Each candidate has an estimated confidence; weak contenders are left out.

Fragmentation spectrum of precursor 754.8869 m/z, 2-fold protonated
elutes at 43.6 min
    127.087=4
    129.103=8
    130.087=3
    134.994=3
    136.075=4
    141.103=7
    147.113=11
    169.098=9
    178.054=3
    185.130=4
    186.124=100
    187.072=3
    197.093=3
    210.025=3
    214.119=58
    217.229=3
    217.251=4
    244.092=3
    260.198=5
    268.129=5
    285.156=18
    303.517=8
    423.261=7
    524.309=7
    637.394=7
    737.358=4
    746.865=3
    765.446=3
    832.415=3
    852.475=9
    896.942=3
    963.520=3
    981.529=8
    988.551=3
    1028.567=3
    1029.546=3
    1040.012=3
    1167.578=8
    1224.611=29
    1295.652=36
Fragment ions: {"147.113": "y1", "260.198": "y2", "423.261": "y3", "524.309": "y4", "637.394": "y5", "765.446": "y6", "852.475": "y7", "981.529": "y8", "1167.578": "y10", "1224.611": "y11", "1295.652": "y12", "214.119": "b2", "285.156": "b3", "129.103": "y1-H2O", "130.087": "y1-NH3", "963.520": "y8-H2O", "197.093": "b2-NH3", "268.129": "b3-NH3", "186.124": "a2", "187.072": "int. GE", "244.092": "int. GGE", "136.075": "imm(Y)"}
Top candidate: NVAGGEESQLTYLK
Est. probability: 99%
Chemical formula: C65H105N17O24 | Precursor error: +4.9 ppm | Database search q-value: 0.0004 | Measured neutral mass: 1507.759 Da | Stretches of unproven order: N1-V2, G5-E6

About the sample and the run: The specimen is from Cohnella sp. Recorded for this sample: strain: 56 VKM B-36720; genome: JAZDQE000000000; material: culture supernatant (secretome); extract: in-gel tryptic digest. The digesting enzyme was trypsin. The measurements used Q Exactive HF as the mass spectrometer and HCD for fragmentation.